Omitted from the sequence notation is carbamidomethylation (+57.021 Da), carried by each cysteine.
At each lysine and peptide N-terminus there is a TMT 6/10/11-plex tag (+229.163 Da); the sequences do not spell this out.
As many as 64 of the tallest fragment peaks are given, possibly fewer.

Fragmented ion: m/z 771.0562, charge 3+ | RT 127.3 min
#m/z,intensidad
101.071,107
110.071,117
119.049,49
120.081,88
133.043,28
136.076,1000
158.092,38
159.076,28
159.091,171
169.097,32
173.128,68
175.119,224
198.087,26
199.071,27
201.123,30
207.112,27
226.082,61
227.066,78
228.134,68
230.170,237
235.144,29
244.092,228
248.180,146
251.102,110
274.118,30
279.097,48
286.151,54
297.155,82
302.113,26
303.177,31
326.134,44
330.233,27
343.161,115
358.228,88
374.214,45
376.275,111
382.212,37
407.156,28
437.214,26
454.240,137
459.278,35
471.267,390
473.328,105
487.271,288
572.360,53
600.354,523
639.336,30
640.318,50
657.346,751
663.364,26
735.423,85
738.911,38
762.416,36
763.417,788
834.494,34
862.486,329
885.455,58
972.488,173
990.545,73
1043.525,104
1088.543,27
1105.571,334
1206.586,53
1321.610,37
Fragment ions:
y1 +R	175.119
y2 +Q	303.177
y3 +A	374.214
y4 +P	471.267
y5 +W	657.346
y7 +ID	885.455
y8 +S	972.488
y9 +A	1043.525
y10 +Y	1206.586
y11 +D	1321.610
b1 +Q	358.228
b2 +E	487.271
b3 +L	600.354
b4 +Y	763.417
b5 +V	862.486
b6 +Q	990.545
b7 +D	1105.571
y1-NH3	158.092
y2-NH3	286.151
y4-NH3	454.240
y5-NH3	640.318
b7-NH3	1088.543
a1	330.233
a2	459.278
a3	572.360
a4	735.423
a5	834.494
int(AS)	159.076
int(PA)	169.097
int(SI-CO)	173.128
int(SI)	201.123
int(VQ)	228.134
int(QD)	244.092
int(DY-CO)	251.102
int(DW-CO)	274.118
int(DY)	279.097
int(PAQ)	297.155
int(DW)	302.113
int(VQD)	343.161
int(QDY)	407.156
Q immonium	101.071
Y immonium	136.076
W immonium	159.091
whole tag	230.170
Leading candidate: QELYVQDYASIDWPAQR
Estimated confidence: secure
Molecular formula: C102[13C]4H156N25[15N]O32 | Theoretical neutral mass: 2310.1484 Da | Precursor mass error: -0.7 ppm | Share of listed intensity explained: 87% | Cleavages seen: 15 of 16 | Organism: Mus musculus | Observed mass: 2310.147 Da | Order taken from the database: I11-D12

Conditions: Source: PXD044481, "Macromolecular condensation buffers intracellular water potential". This sample is of Mus musculus origin. Protease: trypsin. Mass spectrometer: Q Exactive. Fragmentation method: HCD.